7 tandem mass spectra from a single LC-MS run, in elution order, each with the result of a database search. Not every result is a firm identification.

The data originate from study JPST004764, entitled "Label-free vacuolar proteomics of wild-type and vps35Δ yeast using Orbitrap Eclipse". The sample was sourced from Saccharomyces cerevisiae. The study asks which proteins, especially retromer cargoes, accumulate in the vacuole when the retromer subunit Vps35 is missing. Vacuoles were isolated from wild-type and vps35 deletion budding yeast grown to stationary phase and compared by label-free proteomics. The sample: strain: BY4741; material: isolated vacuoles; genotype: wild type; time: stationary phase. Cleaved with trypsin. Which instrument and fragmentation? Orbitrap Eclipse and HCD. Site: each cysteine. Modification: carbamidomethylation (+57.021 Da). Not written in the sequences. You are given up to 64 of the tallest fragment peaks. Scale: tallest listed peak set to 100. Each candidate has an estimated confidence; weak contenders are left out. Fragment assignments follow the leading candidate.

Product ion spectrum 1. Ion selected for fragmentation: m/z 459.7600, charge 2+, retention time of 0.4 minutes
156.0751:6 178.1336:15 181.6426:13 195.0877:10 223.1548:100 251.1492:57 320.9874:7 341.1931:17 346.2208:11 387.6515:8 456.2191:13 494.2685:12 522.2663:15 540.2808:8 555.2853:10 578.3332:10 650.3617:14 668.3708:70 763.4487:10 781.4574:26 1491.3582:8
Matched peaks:
223.1548  a2
668.3708  y6
251.1492  b2
781.4574  y7
341.1931  y3
650.3617  y6-H2O
456.2191  y4
346.2208  b3-H2O
578.3332  b5
763.4487  y7-H2O
195.0877  internal GH
555.2853  y5
Rank 1: HIIVDGHK 99%

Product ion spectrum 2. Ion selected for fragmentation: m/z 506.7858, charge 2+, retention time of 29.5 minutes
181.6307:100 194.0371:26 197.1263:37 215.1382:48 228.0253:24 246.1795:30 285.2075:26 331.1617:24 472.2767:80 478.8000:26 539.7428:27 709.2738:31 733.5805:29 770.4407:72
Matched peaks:
472.2767  y4
770.4407  y7
215.1382  a2
246.1795  y2
Rank 1: EIANLPEVK 80%

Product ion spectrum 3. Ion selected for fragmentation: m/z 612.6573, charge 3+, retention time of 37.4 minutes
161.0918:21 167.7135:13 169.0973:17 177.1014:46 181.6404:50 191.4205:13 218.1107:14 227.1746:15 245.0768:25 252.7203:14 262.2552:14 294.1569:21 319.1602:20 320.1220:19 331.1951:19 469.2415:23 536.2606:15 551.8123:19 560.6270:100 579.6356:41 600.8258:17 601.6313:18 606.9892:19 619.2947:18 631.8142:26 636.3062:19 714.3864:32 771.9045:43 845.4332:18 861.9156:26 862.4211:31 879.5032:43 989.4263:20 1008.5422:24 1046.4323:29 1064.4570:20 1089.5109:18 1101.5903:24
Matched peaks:
560.6270  y15(3+)
771.9045  y14(2+)
579.6356  y16(3+)
714.3864  y13(2+)
1101.5903  y10
294.1569  b3
319.1602  y3
636.3062  b6
606.9892  precursor-NH3(3+)
619.2947  b6-NH3
845.4332  b16(2+)
600.8258  y11(2+)
Rank 1: VGHDNLVGEVIRIDGDK 90%

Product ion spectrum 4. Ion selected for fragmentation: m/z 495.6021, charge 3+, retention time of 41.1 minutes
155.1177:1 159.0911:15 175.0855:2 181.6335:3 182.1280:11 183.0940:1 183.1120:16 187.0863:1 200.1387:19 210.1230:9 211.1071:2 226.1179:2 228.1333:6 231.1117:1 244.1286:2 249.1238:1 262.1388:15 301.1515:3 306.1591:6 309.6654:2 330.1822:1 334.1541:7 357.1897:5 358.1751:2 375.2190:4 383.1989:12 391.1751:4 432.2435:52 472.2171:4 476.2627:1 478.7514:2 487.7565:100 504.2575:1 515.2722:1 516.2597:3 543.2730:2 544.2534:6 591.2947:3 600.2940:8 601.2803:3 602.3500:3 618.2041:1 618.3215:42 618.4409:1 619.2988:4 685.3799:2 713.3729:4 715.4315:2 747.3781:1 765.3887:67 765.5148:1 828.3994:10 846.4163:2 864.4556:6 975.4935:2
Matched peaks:
487.7565  y9-NH3(2+)
375.2190  y3
591.2947  y5
226.1179  internal SGV-H2O
244.1286  internal SGV
476.2627  b5-H2O
Rank 1: IHSGVLSSIESDLK 50%; or NILTGKCTSSKFK with an M+1 precursor 5%
More than one sequence is compatible with the scan.

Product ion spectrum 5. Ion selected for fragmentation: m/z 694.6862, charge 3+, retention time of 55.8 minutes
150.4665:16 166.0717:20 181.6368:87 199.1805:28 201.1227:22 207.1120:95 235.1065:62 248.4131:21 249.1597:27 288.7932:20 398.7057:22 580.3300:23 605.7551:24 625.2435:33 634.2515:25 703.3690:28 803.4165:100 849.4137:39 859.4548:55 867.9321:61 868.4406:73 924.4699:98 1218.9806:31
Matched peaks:
803.4165  y14(2+)
924.4699  y16(2+)
207.1120  a2
868.4406  y15(2+)+i
235.1065  b2
867.9321  y15(2+)
849.4137  y7
201.1227  y2-NH3
Rank 1: SFLESVIRDSVTYTEHAK 60%

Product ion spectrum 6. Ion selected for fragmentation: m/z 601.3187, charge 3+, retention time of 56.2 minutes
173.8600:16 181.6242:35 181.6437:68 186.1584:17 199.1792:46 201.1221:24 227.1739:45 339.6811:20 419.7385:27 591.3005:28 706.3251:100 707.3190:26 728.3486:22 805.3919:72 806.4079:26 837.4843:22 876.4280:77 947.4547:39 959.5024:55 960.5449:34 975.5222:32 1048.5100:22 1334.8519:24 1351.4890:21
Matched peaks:
706.3251  y6
876.4280  y8
805.3919  y7
199.1792  a2
227.1739  b2
947.4547  y9
591.3005  y5
837.4843  b8-H2O
1048.5100  y10
Rank 1: ILVLDEATAAVDVETDK 90%

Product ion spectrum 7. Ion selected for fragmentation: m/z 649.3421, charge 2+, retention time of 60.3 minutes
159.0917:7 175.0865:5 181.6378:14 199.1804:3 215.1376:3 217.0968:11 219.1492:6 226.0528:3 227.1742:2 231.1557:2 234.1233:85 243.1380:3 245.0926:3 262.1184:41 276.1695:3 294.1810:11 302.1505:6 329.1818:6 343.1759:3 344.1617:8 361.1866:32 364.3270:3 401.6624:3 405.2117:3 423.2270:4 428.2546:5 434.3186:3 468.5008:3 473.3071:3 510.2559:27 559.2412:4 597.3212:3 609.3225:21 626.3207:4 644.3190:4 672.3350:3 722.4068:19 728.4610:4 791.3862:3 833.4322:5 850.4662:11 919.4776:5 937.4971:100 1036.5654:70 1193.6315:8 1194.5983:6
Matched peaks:
937.4971  y8
234.1233  a2
1036.5654  y9
262.1184  b2
361.1866  b3
510.2559  y4
609.3225  y5
722.4068  y6
294.1810  y2
850.4662  y7
344.1617  b3-NH3
329.1818  internal SQI
833.4322  y7-NH3
423.2270  y3
405.2117  y3-H2O
343.1759  b3-H2O
276.1695  y2-H2O
672.3350  b6-NH3
245.0926  b2-NH3
Rank 1: NFVSQIVSEFK 99%